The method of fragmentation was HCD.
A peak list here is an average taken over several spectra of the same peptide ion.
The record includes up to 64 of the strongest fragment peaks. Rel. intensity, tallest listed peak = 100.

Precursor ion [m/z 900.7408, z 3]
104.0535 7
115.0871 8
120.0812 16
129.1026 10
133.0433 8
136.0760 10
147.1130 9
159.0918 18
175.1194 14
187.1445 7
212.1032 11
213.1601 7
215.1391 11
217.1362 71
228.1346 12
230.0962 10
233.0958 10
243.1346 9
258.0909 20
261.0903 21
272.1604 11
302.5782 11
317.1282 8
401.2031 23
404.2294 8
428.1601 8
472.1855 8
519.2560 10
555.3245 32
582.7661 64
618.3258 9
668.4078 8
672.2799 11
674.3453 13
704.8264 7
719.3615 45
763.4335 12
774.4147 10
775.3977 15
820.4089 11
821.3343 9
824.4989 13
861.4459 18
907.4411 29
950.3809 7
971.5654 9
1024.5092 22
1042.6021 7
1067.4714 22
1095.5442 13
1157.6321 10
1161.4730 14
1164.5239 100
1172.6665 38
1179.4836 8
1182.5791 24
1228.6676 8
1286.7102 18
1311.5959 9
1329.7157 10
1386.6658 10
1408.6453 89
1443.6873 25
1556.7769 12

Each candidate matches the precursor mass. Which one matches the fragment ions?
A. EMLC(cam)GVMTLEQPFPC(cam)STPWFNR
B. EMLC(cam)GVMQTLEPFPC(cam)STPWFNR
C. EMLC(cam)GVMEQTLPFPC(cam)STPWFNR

It is C, EMLC(cam)GVMEQTLPFPC(cam)STPWFNR. Matching the b and y ions to the spectrum gives 12 for A, 12 for B and 14 for C.

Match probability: 99%
Marked peaks: y9 = 1164.5239, y11 = 1408.6453, y9^2 = 582.7661, y5 = 719.3615, y7 = 907.4411, y8 = 1067.4714, b2 = 261.0903, internal-PC(cam) = 258.0909, immonium W = 159.0918, immonium F = 120.0812, b10-H2O = 1161.4730, y1 = 175.1194, b6-H2O = 672.2799, internal-TL = 215.1391, y6 = 820.4089, a2 = 233.0958, internal-PC(cam)-CO = 230.0962, y10 = 1311.5959, b7 = 821.3343, internal-C(cam)GV = 317.1282, immonium C(cam) = 133.0433, b10 = 1179.4836, internal-TL-CO = 187.1445, b8 = 950.3809, immonium M = 104.0535, y11^2 = 704.8264